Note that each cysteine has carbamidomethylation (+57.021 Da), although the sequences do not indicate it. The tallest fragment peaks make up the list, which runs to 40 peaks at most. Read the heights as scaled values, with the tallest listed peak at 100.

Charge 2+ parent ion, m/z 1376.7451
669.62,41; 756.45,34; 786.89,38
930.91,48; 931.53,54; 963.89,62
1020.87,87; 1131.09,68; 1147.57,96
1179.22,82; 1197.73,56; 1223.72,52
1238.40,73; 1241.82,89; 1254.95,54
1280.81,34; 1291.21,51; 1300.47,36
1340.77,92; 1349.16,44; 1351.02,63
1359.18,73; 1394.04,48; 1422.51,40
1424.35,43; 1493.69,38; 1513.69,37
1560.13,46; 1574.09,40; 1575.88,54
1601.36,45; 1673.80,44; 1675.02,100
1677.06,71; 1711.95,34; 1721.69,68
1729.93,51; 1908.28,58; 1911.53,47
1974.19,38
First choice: NGVAVGNTPGVLTETTAELAAALTLAAAR (prob. 60%) / none of these (prob. 40%)
Neutral mass: 2751.476 Da
What each peak is: y16^2 786.89 | y21^2 1020.87 | y13 or y26^2 1241.82 | y27^2 1291.21 | y17 1673.80 | b18 1711.95

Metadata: Sample source (organism): Ceratopteris richardii. Experimental condition: run type: fraction series; material: frond extract; extract: native extract, size exclusion chromatography. Protease: trypsin. Spectra were acquired on Orbitrap Fusion. The fragment scans are low resolution (about ±0.5 m/z).